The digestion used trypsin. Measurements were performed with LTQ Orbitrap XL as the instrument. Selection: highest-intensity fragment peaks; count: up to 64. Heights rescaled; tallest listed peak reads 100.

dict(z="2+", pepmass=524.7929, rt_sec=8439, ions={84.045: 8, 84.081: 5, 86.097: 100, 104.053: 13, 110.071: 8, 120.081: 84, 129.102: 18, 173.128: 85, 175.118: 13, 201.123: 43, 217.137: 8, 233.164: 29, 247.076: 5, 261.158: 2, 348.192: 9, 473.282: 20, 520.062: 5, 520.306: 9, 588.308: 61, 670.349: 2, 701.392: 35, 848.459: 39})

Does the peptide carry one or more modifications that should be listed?
No, none.

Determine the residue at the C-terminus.
Arginine (R)

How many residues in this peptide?
Residues: 10.

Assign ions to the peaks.
86.097 (L/I immonium), 173.128 (a2), 120.081 (F immonium), 588.308 (y6), 201.123 (b2), 848.459 (y8), 701.392 (y7), 233.164 (internal LF-CO), 473.282 (y5), 175.118 (y1), 348.192 (b3), 261.158 (internal LF)

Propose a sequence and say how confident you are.
#1 SLFIDAAGVR (almost certain)